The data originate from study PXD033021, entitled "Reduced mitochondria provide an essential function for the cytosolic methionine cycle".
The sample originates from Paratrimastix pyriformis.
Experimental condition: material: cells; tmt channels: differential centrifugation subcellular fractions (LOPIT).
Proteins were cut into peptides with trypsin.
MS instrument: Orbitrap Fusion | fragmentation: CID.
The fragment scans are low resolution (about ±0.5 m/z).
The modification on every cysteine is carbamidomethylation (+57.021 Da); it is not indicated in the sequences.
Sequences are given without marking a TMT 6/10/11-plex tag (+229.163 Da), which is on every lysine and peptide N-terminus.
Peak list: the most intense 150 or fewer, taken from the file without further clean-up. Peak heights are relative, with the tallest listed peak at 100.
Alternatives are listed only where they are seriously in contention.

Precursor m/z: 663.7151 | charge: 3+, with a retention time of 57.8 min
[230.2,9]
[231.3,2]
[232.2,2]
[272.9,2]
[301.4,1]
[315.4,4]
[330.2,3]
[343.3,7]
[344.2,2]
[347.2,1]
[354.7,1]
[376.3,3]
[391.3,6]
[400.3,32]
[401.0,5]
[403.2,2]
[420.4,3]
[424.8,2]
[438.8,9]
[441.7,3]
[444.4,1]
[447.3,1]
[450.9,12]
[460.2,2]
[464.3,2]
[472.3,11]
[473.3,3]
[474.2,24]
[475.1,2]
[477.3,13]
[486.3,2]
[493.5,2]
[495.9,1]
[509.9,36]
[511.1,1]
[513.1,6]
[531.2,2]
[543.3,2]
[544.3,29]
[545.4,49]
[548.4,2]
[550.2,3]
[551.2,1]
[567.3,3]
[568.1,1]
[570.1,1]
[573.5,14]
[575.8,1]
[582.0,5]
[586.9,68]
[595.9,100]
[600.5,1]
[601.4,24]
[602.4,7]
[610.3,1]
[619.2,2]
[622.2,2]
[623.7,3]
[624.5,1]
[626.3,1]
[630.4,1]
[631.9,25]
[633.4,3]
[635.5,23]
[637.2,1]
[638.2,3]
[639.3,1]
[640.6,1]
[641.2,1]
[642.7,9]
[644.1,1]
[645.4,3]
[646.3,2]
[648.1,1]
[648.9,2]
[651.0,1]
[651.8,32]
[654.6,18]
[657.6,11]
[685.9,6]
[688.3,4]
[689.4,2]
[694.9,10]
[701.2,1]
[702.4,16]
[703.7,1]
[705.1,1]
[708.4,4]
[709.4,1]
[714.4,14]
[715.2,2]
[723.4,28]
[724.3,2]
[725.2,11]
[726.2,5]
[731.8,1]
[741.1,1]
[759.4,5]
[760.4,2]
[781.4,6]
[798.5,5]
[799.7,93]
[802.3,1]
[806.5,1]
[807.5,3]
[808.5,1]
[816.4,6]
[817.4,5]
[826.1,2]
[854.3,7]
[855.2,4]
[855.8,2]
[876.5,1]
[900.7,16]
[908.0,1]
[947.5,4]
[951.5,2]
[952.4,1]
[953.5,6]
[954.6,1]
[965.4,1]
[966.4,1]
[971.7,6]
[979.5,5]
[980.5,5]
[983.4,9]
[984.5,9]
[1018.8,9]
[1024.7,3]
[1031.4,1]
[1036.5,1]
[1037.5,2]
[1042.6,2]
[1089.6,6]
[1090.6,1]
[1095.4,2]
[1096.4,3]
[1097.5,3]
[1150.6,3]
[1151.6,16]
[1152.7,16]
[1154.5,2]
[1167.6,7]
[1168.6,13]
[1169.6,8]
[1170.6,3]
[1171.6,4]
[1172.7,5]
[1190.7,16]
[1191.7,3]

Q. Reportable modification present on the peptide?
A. The answer is no.

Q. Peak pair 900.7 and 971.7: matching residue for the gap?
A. The gap is 71.0, which matches alanine (A), residue mass 71.0.

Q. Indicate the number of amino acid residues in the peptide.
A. Its length is 17 residues.

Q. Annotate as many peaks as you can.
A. y1 (376.3) | y3 (544.3) | y4 (601.4) | y5 (702.4) | y6 (799.7) | y6^2 (400.3) | y7 (900.7) | y7^2 (450.9) | y8 (971.7) | b5 (708.4) | b7^2 (438.8) | b8 (947.5) | b8^2 (474.2) | b9 (1018.8) | b9^2 (509.9) | b10 (1089.6) | b10^2 (545.4) | b11 (1190.7) | b11^2 (595.9) | b13^2 (694.9) | b14^2 (723.4) | b16^2 (807.5) | b11-18^2 (586.9) | b12-18^2 (635.5) | b14-18^2 (714.4) | y4 13C (602.4) | b5 13C (709.4) | b10 13C (1090.6) | b11 13C (1191.7)

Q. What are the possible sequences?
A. HANVGPAAAATPTGPAK
Match confidence: 99%

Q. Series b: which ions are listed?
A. b5, b7, b8, b9, b10, b11, b13, b14 and b16.